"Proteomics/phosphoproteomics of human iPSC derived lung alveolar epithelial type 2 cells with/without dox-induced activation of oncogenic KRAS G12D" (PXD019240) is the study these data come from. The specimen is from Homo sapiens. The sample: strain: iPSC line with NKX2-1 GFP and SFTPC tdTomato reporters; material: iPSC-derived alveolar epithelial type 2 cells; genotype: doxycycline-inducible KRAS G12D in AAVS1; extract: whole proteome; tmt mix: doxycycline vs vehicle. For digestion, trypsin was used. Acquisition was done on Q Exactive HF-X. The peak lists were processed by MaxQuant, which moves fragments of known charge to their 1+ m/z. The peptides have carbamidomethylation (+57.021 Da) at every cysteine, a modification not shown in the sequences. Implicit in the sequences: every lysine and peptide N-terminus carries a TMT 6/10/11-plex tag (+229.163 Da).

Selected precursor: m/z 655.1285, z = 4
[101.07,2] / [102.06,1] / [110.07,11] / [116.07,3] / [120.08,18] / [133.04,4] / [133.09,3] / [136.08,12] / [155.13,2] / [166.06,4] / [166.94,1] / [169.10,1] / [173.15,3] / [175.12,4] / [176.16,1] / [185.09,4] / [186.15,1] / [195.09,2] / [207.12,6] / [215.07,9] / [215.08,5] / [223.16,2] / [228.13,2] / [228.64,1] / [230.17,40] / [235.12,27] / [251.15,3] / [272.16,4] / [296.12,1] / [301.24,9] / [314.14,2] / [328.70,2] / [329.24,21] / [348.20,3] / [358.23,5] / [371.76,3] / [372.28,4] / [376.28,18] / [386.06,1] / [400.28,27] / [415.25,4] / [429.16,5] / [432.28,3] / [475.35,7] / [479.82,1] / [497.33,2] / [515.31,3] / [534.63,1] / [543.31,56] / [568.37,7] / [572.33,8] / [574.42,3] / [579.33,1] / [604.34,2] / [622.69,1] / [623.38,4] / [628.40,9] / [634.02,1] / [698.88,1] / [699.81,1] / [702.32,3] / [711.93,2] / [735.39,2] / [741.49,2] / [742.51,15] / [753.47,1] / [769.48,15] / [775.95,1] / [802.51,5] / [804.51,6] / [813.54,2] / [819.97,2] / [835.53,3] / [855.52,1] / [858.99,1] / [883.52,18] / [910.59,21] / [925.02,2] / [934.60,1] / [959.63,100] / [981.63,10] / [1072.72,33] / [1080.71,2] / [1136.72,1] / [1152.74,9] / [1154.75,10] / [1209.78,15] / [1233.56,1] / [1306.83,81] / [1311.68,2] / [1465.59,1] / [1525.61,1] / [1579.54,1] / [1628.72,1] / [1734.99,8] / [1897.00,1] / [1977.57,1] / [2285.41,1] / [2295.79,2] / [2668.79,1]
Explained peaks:
376.28 → y1 +K
959.63 → y4 +PKE
1072.72 → y5 +L
1209.78 → y6 +H
1306.83 → y7 +P
775.95 → y9++ +ED
1734.99 → y11 +PS
925.02 → y12++ +N
358.23 → b1 +Q
415.25 → b2 +G
543.31 → b3 +Q
769.48 → b5 +II
883.52 → b6 +N
1311.68 → b10
858.99 → y11-H2O++
515.31 → a3
741.49 → a5
855.52 → a6
185.09 → int. PS
207.12 → int. PH-CO
223.16 → int. HL-CO
228.13 → int. IN
235.12 → int. PH
251.15 → int. HL
296.12 → int. PSE-H2O
314.14 → int. PSE
348.20 → int. PHL
429.16 → int. PSED
101.07 → imm(Q)
102.06 → imm(E)
110.07 → imm(H)
230.17 → whole tag
ID: QGQIINPSEDPHLPKEK [99%]
Mods: only the fixed ones; Chemical formula: C108[13C]12H196N27[15N]3O34; Calculated monoisotopic mass: 2616.4844 Da; Explained intensity: 60%; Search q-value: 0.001; Source protein: 2-oxoisovalerate dehydrogenase subunit alpha, mitochondrial (BCKDHA, P12694); Residues: 85-101